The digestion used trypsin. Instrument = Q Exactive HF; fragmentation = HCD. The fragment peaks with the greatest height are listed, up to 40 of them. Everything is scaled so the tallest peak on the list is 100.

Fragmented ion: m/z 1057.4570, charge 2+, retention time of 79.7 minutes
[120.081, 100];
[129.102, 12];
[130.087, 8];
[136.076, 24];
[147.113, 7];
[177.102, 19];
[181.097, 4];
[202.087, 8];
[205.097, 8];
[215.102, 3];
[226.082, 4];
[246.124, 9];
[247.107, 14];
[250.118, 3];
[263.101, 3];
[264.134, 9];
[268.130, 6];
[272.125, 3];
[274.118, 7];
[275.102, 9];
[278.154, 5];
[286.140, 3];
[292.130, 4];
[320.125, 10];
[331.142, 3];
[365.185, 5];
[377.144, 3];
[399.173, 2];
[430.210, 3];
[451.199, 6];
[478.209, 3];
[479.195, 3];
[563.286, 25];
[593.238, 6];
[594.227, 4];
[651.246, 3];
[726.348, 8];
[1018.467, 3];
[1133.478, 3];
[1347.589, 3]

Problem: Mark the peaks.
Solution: 147.11 is y1 +K | 278.15 is y2 +M | 365.19 is y3 +S | 563.29 is y5 +PT | 726.35 is y6 +Y | 1018.47 is y8 +YE | 1133.48 is y9 +D | 1347.59 is y11 +DV | 292.13 is b2 +QY | 129.10 is y1-H2O | 130.09 is y1-NH3 | 274.12 is b2-H2O | 275.10 is b2-NH3 | 331.14 is b3-H2O | 478.21 is b4-H2O | 479.20 is b4-NH3 | 593.24 is b5-H2O | 594.23 is b5-NH3 | 651.25 is b6-NH3 | 264.13 is a2 | 177.10 is internal GF-CO | 205.10 is internal GF | 215.10 is internal VD | 263.10 is internal FD | 268.13 is internal PTS-H2O | 272.13 is internal DGV | 286.14 is internal PTS | 320.13 is internal GFD | 377.14 is internal GFDG | 120.08 is F immonium | 136.08 is Y immonium

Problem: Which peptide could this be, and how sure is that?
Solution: QYGFDGVDVDYEYPTSMK
P(correct): 0.99

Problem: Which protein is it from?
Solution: Glycosyl hydrolase family 18 protein (OB959_22070, A0AAW7I2H2, Aeromonas bestiarum), residues 430 to 447; it is shared, with other genes numbering 1.